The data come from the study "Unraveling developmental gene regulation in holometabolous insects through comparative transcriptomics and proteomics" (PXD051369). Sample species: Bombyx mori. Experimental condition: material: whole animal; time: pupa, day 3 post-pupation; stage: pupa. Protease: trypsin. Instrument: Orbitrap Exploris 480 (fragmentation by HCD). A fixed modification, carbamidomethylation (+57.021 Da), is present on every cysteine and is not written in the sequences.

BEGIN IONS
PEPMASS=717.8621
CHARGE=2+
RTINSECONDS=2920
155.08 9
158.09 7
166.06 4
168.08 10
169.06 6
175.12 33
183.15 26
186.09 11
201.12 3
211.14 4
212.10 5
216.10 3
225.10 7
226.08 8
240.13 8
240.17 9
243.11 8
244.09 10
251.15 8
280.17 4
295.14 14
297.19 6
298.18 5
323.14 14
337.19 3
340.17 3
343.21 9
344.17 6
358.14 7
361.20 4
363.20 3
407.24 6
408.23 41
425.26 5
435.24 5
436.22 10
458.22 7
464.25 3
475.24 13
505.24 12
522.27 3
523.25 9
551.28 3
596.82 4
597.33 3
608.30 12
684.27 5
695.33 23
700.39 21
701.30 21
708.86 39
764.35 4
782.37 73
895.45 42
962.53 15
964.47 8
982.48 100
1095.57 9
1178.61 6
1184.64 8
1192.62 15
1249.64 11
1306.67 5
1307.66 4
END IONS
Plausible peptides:
1. QGGPISLSSGSTTSR [0.99]
Formula: C57H99N19O24; Calculated mass: 1433.7110 Da; Error: -1.0 ppm; Explained intensity: 68%; Bonds covered: 13 of 14; Neutral mass: 1433.710 Da; Stretches of unproven order: T13-S14
Fragment matches: 155.08 (internal-GP), 158.09 (a2), 168.08 (b2-H2O), 169.06 (b2-NH3), 175.12 (y1), 183.15 (internal-PI-CO), 186.09 (b2), 201.12 (internal-IS), 211.14 (internal-PI), 212.10 (internal-GGP), 225.10 (b3-H2O), 226.08 (b3-NH3), 243.11 (b3), 280.17 (internal-PIS-H2O), 298.18 (internal-PIS), 323.14 (b4-NH3), 340.17 (b4), 363.20 (y3), 435.24 (b5-H2O), 436.22 (b5-NH3), 464.25 (y4), 522.27 (b6-H2O), 523.25 (b6-NH3), 551.28 (y5), 596.82 (y12^2+), 608.30 (y6), 695.33 (y7), 708.86 (p-H2O^2+), 764.35 (y8-H2O), 782.37 (y8), 895.45 (y9), 964.47 (y10-H2O), 982.48 (y10), 1095.57 (y11), 1192.62 (y12), 1249.64 (y13), 1306.67 (y14)